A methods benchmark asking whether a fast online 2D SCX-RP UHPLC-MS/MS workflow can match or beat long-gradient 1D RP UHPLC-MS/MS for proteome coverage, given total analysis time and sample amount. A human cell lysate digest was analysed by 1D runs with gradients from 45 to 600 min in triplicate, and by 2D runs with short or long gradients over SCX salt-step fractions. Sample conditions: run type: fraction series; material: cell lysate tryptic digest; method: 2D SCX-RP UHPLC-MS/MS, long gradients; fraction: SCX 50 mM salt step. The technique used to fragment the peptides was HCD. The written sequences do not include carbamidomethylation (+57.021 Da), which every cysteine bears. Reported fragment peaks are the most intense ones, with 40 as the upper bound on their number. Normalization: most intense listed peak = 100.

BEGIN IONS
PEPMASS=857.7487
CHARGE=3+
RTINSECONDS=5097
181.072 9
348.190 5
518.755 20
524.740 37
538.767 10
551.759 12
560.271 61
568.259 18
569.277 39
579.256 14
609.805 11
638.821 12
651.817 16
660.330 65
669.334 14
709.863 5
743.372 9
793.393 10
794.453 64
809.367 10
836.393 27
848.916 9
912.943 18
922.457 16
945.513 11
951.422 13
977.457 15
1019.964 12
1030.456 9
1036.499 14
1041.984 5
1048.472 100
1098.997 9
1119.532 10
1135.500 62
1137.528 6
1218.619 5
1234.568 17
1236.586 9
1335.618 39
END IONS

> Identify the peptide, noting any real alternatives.
(+43.01)-HIGHTGYLNTVTVSPDGSLCASGGK
Match confidence: firm, 99%

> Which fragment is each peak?
y11 1048.472; b12-H2O 2+ 660.330; y12 1135.500; b10-H2O 2+ 560.271; b10 2+ 569.277; y14 1335.618; y11 2+ 524.740; y9 836.393; b9 2+ 518.755; y12 2+ 568.259; y13 1234.568; b8 922.457; y6 579.256; b9 1036.499; b12 2+ 669.334; y10 951.422; b11-H2O 2+ 609.805; b7 809.367; b10-H2O 1119.532; b1 181.072; y11-H2O 1030.456; b10 1137.528; b13-H2O 2+ 709.863; y4 348.190; b11-H2O 1218.619

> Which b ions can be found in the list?
b1, b7, b8, b9, b10 and b12.

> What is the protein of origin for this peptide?
Small ribosomal subunit protein RACK1 (RACK1, P63244), residues 188 to 212.